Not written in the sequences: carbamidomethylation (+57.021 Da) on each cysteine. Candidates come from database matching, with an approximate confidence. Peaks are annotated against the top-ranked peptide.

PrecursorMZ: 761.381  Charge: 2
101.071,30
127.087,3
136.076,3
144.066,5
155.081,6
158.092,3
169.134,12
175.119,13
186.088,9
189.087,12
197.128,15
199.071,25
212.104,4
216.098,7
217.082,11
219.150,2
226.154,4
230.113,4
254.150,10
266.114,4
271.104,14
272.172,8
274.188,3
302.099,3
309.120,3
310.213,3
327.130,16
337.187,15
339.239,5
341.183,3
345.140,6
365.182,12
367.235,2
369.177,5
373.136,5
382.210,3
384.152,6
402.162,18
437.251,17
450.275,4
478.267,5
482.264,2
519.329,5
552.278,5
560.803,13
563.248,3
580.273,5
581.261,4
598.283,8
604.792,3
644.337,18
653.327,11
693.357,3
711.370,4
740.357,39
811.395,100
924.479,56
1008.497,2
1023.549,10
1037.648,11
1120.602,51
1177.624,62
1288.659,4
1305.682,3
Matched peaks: 175.119 y1 +R | 274.188 y2 +V | 437.251 y3 +Y | 552.278 y4 +D | 653.327 y5 +T | 740.357 y6 +S | 811.395 y7 +A | 924.479 y8 +I | 1023.549 y9 +V | 1120.602 y10 +P | 560.803 y10++ | 1177.624 y11 +G | 1305.682 y12 +Q | 217.082 b2 +DT | 345.140 b3 +Q | 402.162 b4 +G | 598.283 b6 +PV | 711.370 b7 +I | 158.092 y1-NH3 | 1288.659 y12-NH3 | 644.337 y12-H2O++ | 199.071 b2-H2O | 327.130 b3-H2O | 384.152 b4-H2O | 580.273 b6-H2O | 581.261 b6-NH3 | 693.357 b7-H2O | 189.087 a2 | 127.087 internal GP-CO | 155.081 internal GP | 169.134 internal PV-CO | 186.088 internal QG | 197.128 internal PV | 212.104 internal TQ-H2O | 230.113 internal TQ | 254.150 internal GPV | 310.213 internal PVI | 367.235 internal GPVI | 382.210 internal QGPV | 101.071 imm. Q | 136.076 imm. Y
Best candidate: DTQGPVIASTDYVR, confident, 99%
Modified residues: none | Monoisotopic mass: 1520.7471 Da | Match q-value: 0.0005 | Measured neutral mass: 1520.747 Da | Residues the ladder does not order: D1-T2

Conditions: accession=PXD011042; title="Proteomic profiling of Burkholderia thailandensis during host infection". Species listed for the study: Homo sapiens and Burkholderia thailandensis. Recorded for this sample: extract: total lysate (input); fraction: gel band 9. Peptides were generated by digestion with trypsin. Note that the instrument was Q Exactive.